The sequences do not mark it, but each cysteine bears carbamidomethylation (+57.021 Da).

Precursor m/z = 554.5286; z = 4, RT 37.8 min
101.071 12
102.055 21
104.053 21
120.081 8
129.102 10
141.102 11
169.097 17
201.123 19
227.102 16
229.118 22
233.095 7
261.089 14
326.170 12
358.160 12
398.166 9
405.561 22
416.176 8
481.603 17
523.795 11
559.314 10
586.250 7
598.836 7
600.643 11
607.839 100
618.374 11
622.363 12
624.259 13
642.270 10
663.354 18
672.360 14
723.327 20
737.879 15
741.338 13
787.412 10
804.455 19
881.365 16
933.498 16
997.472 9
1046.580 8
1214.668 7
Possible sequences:
  GATGEPEVMEPALEGTGKEGKK, very likely
PTMs: none | Molecular formula: C93H155N25O35S | Theoretical neutral mass: 2214.0838 Da | Matched intensity: 86% | From protein: Nucleolar protein 6 (NOL6, Q9H6R4) | Residues: 12-33
Peak assignments: 607.84: y12²⁺ | 229.12: int EV | 405.56: y12³⁺ | 104.05: Imm-M | 102.06: Imm-E | 723.33: b8-H2O | 804.46: y8 | 201.12: int EV-CO | 663.35: y13-H2O²⁺ | 169.10: int PA | 227.10: int EP | 933.50: y9 | 737.88: y14²⁺ | 261.09: int ME | 672.36: y13²⁺ | 624.26: b7-H2O | 741.34: b8 | 101.07: a2 | 326.17: int PEV | 600.64: y17³⁺ | 141.10: int PA-CO | 523.80: y10²⁺ | 559.31: y11²⁺ | 642.27: b7 | 129.10: y1-H2O | 787.41: y15²⁺ | 398.17: b5-H2O | 1046.58: y10 | 416.18: b5 | 233.10: int ME-CO | 586.25: int PEVME | 1214.67: y12 | 598.84: y12-H2O²⁺

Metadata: The sample was sourced from Homo sapiens. Sample conditions: extract: whole proteome; method: triplex SILAC (light/medium/heavy), basic reversed-phase fractionation, Q Exactive; silac mix: light lenalidomide 1 uM, medium lenalidomide 10 uM, heavy DMSO; fraction: 09. The proteins had been digested by trypsin. Fragmentation type: HCD.